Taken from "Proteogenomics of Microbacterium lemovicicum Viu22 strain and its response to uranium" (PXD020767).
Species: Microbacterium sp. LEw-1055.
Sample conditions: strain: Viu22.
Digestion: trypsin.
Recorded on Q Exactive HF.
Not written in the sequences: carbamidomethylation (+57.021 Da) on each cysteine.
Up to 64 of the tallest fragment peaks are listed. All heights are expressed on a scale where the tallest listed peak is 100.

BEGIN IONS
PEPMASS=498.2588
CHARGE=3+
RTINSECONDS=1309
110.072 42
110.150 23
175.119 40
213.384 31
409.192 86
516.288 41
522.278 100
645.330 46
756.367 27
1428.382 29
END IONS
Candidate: HRDLPTQENNIR
How sure: 0.90
Modified residues: none | Chemical formula: C61H101N23O21 | Intensity explained: 82% | Bonds covered: 5 of 11 | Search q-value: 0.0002 | Order taken from the database: H1-D3, P5-Q7, N9-I11
Annotated peaks: y1+ at 175.119; y4+ at 516.288; y5+ at 645.330; b3+ at 409.192; b4+ at 522.278; y6-NH3+ at 756.367; immonium H at 110.072